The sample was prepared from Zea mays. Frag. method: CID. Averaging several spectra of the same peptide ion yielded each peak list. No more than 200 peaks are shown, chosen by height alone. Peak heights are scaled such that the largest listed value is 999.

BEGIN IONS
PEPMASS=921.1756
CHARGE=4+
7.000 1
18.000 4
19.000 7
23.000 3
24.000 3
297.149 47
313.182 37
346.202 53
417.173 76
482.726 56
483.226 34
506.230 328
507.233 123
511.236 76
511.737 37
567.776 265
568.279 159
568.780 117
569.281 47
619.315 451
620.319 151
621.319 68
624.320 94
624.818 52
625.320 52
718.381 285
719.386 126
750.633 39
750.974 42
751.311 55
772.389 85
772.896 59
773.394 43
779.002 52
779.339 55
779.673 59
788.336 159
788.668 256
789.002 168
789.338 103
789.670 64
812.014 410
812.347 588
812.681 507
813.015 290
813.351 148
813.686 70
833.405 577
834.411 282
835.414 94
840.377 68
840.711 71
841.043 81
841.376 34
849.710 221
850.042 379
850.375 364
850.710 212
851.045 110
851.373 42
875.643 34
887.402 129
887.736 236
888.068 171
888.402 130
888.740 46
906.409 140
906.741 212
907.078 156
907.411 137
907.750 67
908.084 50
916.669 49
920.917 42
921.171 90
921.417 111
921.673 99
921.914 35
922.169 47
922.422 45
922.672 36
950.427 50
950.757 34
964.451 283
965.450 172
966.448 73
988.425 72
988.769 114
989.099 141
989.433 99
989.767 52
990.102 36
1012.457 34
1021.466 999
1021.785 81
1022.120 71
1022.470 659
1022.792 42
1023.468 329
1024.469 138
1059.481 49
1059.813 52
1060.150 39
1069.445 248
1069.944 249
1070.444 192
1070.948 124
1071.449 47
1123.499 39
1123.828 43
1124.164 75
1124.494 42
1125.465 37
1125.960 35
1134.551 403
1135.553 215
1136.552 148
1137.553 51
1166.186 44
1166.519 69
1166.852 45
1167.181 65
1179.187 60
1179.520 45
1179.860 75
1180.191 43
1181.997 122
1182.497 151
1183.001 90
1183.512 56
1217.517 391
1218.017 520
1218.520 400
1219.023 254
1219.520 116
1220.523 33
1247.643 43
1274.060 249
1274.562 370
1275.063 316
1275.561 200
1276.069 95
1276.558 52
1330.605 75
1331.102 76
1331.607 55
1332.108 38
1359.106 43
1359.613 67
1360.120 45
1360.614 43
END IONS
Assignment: AIQDC(+57.02)GFEHPSEVQHEC(+57.02)IPQ(+0.98)AILGMDVIC(+57.02)QAK, tentative, 45%; else AIQDC(+57.02)GFEHPSEVQ(+0.98)HEC(+57.02)IPQAILGMDVIC(+57.02)QAK, tentative, 40%
Too few site-determining ions to place the modification firmly.
Matched peaks, assuming the first:
313.182: b3
346.202: y3
417.173: int. LGMD
482.726: y8^2+
483.226: y8^2+ isotope
506.230: y4
507.233: y4 isotope
511.236: y9^2+
511.737: y9^2+ isotope
567.776: y10^2+
568.279: y10^2+ isotope
568.780: y10^2+ 2nd isotope
569.281: y10^2+ 3rd isotope
619.315: y5
620.319: y5 isotope
621.319: y5 2nd isotope
624.320: y11^2+
624.818: y11^2+ isotope
625.320: y11^2+ 2nd isotope
718.381: y6
719.386: y6 isotope
788.668: b20^3+
789.002: b20^3+ isotope
789.338: b20^3+ 2nd isotope
789.670: b20^3+ 3rd isotope
833.405: y7
834.411: y7 isotope
835.414: y7 2nd isotope
850.042: b22^3+
850.375: b22^3+ isotope
850.710: b22^3+ 2nd isotope
851.045: b22^3+ 3rd isotope
887.736: b23^3+
888.068: b23^3+ isotope
888.402: b23^3+ 2nd isotope
888.740: b23^3+ 3rd isotope
916.669: precursor-H2O^4+
921.171: precursor^4+
921.417: precursor^4+ isotope
921.673: precursor^4+ 2nd isotope
921.914: precursor^4+ 3rd isotope
950.427: b25^3+
950.757: b25^3+ isotope
964.451: y8
965.450: y8 isotope
966.448: y8 2nd isotope
1021.466: y9
1021.785: b27^3+
1022.120: b27^3+ isotope
1022.470: y9 isotope
1023.468: y9 2nd isotope
1024.469: y9 3rd isotope
1059.481: b28^3+
1059.813: b28^3+ isotope
1060.150: b28^3+ 2nd isotope
1069.445: b18^2+
1069.944: b18^2+ isotope
1070.444: b18^2+ 2nd isotope
1070.948: b18^2+ 3rd isotope
1134.551: y10
1135.553: y10 isotope
1136.552: y10 2nd isotope
1137.553: y10 3rd isotope
1179.187: b31^3+
1179.520: b31^3+ isotope
1179.860: b31^3+ 2nd isotope
1180.191: b31^3+ 3rd isotope
1247.643: y11